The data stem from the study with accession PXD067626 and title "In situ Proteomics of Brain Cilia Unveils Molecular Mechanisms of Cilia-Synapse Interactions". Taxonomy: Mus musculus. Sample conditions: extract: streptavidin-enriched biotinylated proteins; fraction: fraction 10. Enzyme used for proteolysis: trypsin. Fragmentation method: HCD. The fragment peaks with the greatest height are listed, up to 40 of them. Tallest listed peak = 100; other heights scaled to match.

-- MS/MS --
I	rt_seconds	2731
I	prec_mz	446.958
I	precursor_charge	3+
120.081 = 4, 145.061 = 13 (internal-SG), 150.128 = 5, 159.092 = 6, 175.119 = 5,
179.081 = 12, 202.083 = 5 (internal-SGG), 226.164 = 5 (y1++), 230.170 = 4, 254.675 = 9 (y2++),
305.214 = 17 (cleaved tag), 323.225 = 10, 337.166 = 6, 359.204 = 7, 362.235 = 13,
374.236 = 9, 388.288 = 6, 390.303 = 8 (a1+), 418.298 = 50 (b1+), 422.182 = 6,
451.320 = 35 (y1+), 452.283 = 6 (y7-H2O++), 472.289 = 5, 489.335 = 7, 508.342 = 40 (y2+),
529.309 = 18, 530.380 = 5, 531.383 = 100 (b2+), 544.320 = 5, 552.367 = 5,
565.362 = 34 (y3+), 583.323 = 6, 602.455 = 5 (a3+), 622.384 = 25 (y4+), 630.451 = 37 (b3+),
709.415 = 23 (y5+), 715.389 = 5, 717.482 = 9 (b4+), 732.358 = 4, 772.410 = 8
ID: [TMTpro]-LLVSGGGK[TMTpro] - 99%
Modified residues: a TMTpro tag on the N-terminus and a TMTpro tag on K8; Theoretical neutral mass: 1337.8528 Da; Explained intensity: 72%; Bonds covered: 7 of 7; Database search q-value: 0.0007; Organism: Mus musculus; Observed mass: 1337.852 Da; Stretches of unproven order: none